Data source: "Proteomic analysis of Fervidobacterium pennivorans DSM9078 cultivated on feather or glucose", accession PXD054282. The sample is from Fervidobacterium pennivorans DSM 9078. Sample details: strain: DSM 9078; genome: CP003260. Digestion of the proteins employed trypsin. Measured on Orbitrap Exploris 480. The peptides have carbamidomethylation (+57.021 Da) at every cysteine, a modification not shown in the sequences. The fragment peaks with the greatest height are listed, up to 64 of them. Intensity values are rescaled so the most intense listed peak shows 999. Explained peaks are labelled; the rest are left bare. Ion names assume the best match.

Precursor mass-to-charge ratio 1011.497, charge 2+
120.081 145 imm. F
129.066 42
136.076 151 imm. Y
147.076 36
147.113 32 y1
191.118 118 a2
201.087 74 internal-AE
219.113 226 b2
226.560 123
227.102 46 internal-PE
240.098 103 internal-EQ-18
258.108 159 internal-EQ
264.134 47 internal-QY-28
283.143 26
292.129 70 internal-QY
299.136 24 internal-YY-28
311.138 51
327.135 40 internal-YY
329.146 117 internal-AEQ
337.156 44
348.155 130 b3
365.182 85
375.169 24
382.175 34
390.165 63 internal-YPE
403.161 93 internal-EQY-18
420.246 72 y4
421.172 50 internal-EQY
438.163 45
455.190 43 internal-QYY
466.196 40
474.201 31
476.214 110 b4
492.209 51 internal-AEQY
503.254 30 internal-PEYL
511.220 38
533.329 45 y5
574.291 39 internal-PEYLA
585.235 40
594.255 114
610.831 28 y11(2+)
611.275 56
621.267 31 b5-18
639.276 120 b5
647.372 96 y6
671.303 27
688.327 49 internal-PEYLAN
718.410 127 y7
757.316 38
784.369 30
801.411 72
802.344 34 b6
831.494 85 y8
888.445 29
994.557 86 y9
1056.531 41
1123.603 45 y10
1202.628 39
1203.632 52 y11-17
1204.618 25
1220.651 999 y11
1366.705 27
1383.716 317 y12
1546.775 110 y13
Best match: FAEQYYPEYLANLSSVK - confident
Modified residues: none | Bond coverage: 13 of 16 | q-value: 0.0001 | Taxon: Fervidobacterium pennivorans | Neutral mass: 2020.979 Da | Order not fixed by the main ion series: F1-A2, S14-V16